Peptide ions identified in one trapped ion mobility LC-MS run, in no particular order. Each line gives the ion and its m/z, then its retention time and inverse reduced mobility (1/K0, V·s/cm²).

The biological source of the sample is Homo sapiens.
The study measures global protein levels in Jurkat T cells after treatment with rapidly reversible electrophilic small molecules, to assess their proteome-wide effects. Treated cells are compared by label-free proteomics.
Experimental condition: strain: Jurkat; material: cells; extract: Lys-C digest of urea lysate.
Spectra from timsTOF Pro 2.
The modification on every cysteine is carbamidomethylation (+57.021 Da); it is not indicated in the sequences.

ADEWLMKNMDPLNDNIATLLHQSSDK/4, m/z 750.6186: 44.6 min, 1/K0 0.977
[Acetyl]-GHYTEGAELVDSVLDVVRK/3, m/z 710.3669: 46.4 min, 1/K0 0.968
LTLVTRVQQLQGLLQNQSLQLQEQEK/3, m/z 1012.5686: 43.9 min, 1/K0 0.981
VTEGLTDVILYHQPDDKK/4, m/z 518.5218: 31.7 min, 1/K0 0.780
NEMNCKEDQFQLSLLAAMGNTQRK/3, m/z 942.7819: 37.8 min, 1/K0 1.111
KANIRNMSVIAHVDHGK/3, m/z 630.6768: 19.8 min, 1/K0 0.840
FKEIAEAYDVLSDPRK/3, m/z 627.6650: 32.1 min, 1/K0 0.910
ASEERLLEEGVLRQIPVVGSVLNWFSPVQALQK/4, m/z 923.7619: 56.4 min, 1/K0 1.069
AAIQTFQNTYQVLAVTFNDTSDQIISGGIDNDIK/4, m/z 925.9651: 54.7 min, 1/K0 1.086
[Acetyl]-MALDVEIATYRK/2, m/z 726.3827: 41.1 min, 1/K0 1.010
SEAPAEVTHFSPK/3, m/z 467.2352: 23.7 min, 1/K0 0.793
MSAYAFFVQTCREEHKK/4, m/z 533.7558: 30.0 min, 1/K0 0.780
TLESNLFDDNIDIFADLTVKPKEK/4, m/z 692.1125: 46.1 min, 1/K0 0.921
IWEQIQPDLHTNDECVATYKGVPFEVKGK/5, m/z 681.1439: 34.4 min, 1/K0 0.927
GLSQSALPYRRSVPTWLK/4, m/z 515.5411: 31.8 min, 1/K0 0.813
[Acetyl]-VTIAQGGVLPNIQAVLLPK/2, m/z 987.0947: 55.6 min, 1/K0 1.250
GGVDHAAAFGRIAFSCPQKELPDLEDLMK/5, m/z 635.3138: 41.7 min, 1/K0 0.849
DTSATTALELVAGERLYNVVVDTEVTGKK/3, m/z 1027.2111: 46.9 min, 1/K0 1.189
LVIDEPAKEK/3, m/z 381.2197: 21.1 min, 1/K0 0.735
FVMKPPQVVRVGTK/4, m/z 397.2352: 28.0 min, 1/K0 0.758
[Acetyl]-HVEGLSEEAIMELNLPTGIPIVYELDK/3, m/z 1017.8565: 55.8 min, 1/K0 1.048
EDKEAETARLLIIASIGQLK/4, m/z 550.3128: 44.2 min, 1/K0 0.816
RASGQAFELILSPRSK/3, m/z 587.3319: 30.6 min, 1/K0 0.880
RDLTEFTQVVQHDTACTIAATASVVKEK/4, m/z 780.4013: 41.6 min, 1/K0 0.995
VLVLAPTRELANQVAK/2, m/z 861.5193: 32.4 min, 1/K0 1.135
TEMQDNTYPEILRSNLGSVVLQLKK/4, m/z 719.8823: 41.7 min, 1/K0 0.942
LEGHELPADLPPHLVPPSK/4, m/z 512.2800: 31.8 min, 1/K0 0.837
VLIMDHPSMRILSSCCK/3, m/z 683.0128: 31.4 min, 1/K0 0.911
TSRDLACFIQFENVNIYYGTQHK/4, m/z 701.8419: 39.7 min, 1/K0 0.903
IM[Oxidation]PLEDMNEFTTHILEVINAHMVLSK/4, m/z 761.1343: 56.4 min, 1/K0 0.971
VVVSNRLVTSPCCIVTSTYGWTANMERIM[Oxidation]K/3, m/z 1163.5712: 40.2 min, 1/K0 1.266
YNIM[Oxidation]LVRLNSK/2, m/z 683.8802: 30.1 min, 1/K0 0.986